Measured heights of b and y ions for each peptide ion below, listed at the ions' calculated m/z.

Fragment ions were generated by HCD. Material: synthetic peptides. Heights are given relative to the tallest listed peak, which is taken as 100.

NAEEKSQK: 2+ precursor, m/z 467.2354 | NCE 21
m/z: 147.1128; Int: 35 (y1)
m/z: 186.0873; Int: 57 (b2)
m/z: 315.1299; Int: 21 (b3)
m/z: 362.2034; Int: 20 (y3)
m/z: 374.6954; Int: 17 (y6(2+))
m/z: 410.2140; Int: 61 (y7(2+))
m/z: 444.1725; Int: 13 (b4)
m/z: 490.2984; Int: 20 (y4)
m/z: 572.2675; Int: 2 (b5)
m/z: 619.3409; Int: 44 (y5)
m/z: 659.2995; Int: 2 (b6)
m/z: 748.3835; Int: 100 (y6)
m/z: 787.3581; Int: 18 (b7)
m/z: 819.4207; Int: 10 (y7)

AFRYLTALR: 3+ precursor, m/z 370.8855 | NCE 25
m/z: 175.1190; Int: 22 (y1)
m/z: 180.1237; Int: 3 (y3(2+))
m/z: 188.1106; Int: 2 (b3(2+))
m/z: 219.1128; Int: 3 (b2)
m/z: 230.6475; Int: 7 (y4(2+))
m/z: 269.6423; Int: 2 (b4(2+))
m/z: 288.2030; Int: 32 (y2)
m/z: 326.1843; Int: 2 (b5(2+))
m/z: 359.2401; Int: 74 (y3)
m/z: 375.2139; Int: 16 (b3)
m/z: 376.7081; Int: 4 (b6(2+))
m/z: 446.7718; Int: 44 (y7(2+))
m/z: 460.2878; Int: 100 (y4)
m/z: 520.3060; Int: 71 (y8(2+))
m/z: 538.2772; Int: 19 (b4)
m/z: 573.3719; Int: 3 (y5)
m/z: 651.3613; Int: 15 (b5)
m/z: 736.4352; Int: 2 (y6)
m/z: 752.4090; Int: 3 (b6)

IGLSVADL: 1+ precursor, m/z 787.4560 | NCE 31
m/z: 132.1019; Int: 5 (y1)
m/z: 171.1128; Int: 11 (b2)
m/z: 247.1288; Int: 16 (y2)
m/z: 284.1969; Int: 19 (b3)
m/z: 318.1660; Int: 26 (y3)
m/z: 371.2289; Int: 42 (b4)
m/z: 417.2344; Int: 30 (y4)
m/z: 470.2973; Int: 61 (b5)
m/z: 504.2664; Int: 30 (y5)
m/z: 541.3344; Int: 39 (b6)
m/z: 617.3505; Int: 14 (y6)
m/z: 656.3614; Int: 100 (b7)
m/z: 674.3719; Int: 21 (y7)

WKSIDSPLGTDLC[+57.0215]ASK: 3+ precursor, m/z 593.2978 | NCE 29
m/z: 147.1128; Int: 4 (y1)
m/z: 234.1448; Int: 5 (y2)
m/z: 305.1819; Int: 8 (y3)
m/z: 315.1815; Int: 5 (b2)
m/z: 359.1819; Int: 4 (b6(2+))
m/z: 397.6893; Int: 5 (y7(2+))
m/z: 402.2136; Int: 2 (b3)
m/z: 407.7083; Int: 35 (b7(2+))
m/z: 426.2000; Int: 1 (y8(2+))
m/z: 464.2504; Int: 4 (b8(2+))
m/z: 465.2126; Int: 16 (y4)
m/z: 492.7611; Int: 2 (b9(2+))
m/z: 515.2977; Int: 2 (b4)
m/z: 531.2684; Int: 22 (y10(2+))
m/z: 543.2849; Int: 2 (b10(2+))
m/z: 574.7844; Int: 2 (y11(2+))
m/z: 578.2966; Int: 22 (y5)
m/z: 600.7984; Int: 1 (b11(2+))
m/z: 630.3246; Int: 5 (b5)
m/z: 693.3236; Int: 27 (y6)
m/z: 717.3566; Int: 39 (b6)
m/z: 794.3713; Int: 20 (y7)
m/z: 796.4034; Int: 4 (y15(2+))
m/z: 814.4094; Int: 3 (b7)
m/z: 851.3928; Int: 100 (y8)
m/z: 927.4935; Int: 5 (b8)
m/z: 964.4768; Int: 17 (y9)
m/z: 984.5149; Int: 4 (b9)
m/z: 1061.5295; Int: 2 (y10)
m/z: 1200.5895; Int: 1 (b11)

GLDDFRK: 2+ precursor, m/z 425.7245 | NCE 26
m/z: 147.1128; Int: 2 (y1)
m/z: 171.1128; Int: 29 (b2)
m/z: 283.1583; Int: 5 (y4(2+))
m/z: 286.1397; Int: 6 (b3)
m/z: 303.2139; Int: 2 (y2)
m/z: 340.6718; Int: 25 (y5(2+))
m/z: 397.2138; Int: 18 (y6(2+))
m/z: 401.1667; Int: 2 (b4)
m/z: 450.2823; Int: 39 (y3)
m/z: 565.3093; Int: 25 (y4)
m/z: 680.3362; Int: 100 (y5)
m/z: 704.3362; Int: 3 (b6)

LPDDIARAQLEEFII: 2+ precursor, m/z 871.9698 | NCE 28
m/z: 211.1441; Int: 2 (b2)
m/z: 245.1860; Int: 18 (y2)
m/z: 326.1711; Int: 2 (b3)
m/z: 392.2544; Int: 2 (y3)
m/z: 441.1980; Int: 6 (b4)
m/z: 490.7616; Int: 5 (b9(2+))
m/z: 547.3036; Int: 5 (b10(2+))
m/z: 554.2820; Int: 3 (b5)
m/z: 611.8250; Int: 16 (b11(2+))
m/z: 625.3192; Int: 1 (b6)
m/z: 676.3463; Int: 100 (b12(2+))
m/z: 749.8804; Int: 74 (b13(2+))
m/z: 781.4203; Int: 3 (b7)
m/z: 806.4225; Int: 11 (b14(2+))
m/z: 815.4278; Int: 2 (y14(2+))
m/z: 852.4574; Int: 3 (b8)
m/z: 980.5160; Int: 12 (b9)
m/z: 1093.6000; Int: 10 (b10)
m/z: 1118.6205; Int: 2 (y9)
m/z: 1189.6576; Int: 3 (y10)
m/z: 1222.6426; Int: 10 (b11)
m/z: 1302.7416; Int: 1 (y11)
m/z: 1351.6852; Int: 23 (b12)
m/z: 1498.7537; Int: 25 (b13)
m/z: 1532.7955; Int: 2 (y13)
m/z: 1611.8376; Int: 1 (b14)